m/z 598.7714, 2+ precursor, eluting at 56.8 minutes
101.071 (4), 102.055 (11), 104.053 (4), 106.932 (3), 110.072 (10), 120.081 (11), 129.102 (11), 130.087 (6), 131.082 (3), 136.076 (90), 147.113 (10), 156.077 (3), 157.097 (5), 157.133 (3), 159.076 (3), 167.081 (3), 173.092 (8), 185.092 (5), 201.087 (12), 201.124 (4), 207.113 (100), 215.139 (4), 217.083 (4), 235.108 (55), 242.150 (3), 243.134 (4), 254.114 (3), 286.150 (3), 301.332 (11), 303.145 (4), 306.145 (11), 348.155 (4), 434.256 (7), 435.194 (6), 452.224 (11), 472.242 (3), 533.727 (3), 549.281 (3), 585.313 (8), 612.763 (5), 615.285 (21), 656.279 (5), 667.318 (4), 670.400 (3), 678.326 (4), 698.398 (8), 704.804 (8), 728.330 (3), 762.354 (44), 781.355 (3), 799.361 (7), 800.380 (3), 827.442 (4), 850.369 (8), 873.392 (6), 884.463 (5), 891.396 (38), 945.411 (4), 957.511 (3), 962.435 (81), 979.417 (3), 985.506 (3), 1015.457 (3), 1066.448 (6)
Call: AYAEFYRNY
Estimated confidence: 99%
Formula: C57H73N13O16
Monoisotopic mass: 1195.5298 Da
Mass error: -1.3 ppm
Matched intensity: 69%
Protein: Cytochrome c oxidase subunit 6C (Cox6c, Q9CPQ1)
Protein positions: 49-57
Measured neutral mass: 1195.528 Da
Residues the ladder does not order: A1-Y2, R7-N8
Peak labels: 102.055 [immonium E], 120.081 [immonium F], 136.076 [immonium Y], 173.092 [int(AE-CO)], 201.087 [int(AE)], 207.113 [a2+], 235.108 [b2+], 306.145 [b3+], 348.155 [int(AEF)], 452.224 [y3+], 615.285 [y4+], 762.354 [y5+], 873.392 [y6-H2O+], 891.396 [y6+], 945.411 [y7-NH3+], 962.435 [y7+], 1015.457 [b8+]

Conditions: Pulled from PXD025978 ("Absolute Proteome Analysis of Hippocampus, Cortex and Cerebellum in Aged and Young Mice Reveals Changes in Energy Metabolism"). The origin of the sample is Mus musculus. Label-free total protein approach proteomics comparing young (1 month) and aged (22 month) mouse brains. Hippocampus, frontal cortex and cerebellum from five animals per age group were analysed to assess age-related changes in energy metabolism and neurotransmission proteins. Conditions of this sample: strain: C57BL/10J; extract: SDS lysate, MED FASP LysC and trypsin digest. The peptides result from digestion with trypsin. Instrument and fragmentation method: Q Exactive HF, HCD.